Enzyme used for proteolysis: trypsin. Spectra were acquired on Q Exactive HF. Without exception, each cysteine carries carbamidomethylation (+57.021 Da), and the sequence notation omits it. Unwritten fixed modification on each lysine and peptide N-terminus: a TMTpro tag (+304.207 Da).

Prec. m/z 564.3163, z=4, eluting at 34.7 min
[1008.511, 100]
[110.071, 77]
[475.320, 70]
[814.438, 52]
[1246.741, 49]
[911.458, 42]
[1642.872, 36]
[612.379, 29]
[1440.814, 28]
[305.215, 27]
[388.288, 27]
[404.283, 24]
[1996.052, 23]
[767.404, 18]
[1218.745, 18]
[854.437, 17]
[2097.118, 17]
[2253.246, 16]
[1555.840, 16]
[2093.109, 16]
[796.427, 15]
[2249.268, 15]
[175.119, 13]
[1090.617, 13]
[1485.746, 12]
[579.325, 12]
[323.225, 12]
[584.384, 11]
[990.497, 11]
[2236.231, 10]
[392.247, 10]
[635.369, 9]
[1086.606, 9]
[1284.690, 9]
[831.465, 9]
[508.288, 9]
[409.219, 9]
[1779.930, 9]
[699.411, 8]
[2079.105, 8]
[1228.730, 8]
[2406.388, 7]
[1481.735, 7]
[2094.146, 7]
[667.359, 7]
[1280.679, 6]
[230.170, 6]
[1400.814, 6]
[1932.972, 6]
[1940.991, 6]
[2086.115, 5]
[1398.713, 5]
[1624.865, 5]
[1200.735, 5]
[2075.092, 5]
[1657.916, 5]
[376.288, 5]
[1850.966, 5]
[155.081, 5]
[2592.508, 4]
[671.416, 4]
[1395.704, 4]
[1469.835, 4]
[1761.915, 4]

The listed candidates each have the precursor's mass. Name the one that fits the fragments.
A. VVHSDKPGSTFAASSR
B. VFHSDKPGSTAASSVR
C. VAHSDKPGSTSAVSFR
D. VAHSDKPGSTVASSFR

Final answer: C, VAHSDKPGSTSAVSFR. Count of matched b and y ions: 3 for A, 4 for B, 20 for C and 18 for D.

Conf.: 0.99
Annotated peaks:
* 110.07 = immonium H
* 155.08 = internal PG
* 175.12 = y1
* 305.22 = tag ion
* 376.29 = a1
* 404.28 = b1
* 409.22 = y3
* 475.32 = b2
* 508.29 = y4
* 579.33 = y5
* 584.38 = a3
* 612.38 = b3
* 635.37 = internal SDK
* 671.42 = a4
* 699.41 = b4
* 767.40 = y7
* 796.43 = b5-H2O
* 814.44 = b5
* 854.44 = y8
* 911.46 = y9
* 990.50 = y10-H2O
* 1008.51 = y10
* 1218.75 = a6
* 1228.73 = b6-H2O
* 1246.74 = b6
* 1400.81 = b8
* 1440.81 = y11
* 1469.84 = b9-H2O
* 1555.84 = y12
* 1624.87 = y13-H2O
* 1642.87 = y13
* 1657.92 = b11-H2O
* 1761.92 = y14-H2O
* 1779.93 = y14
* 1850.97 = y15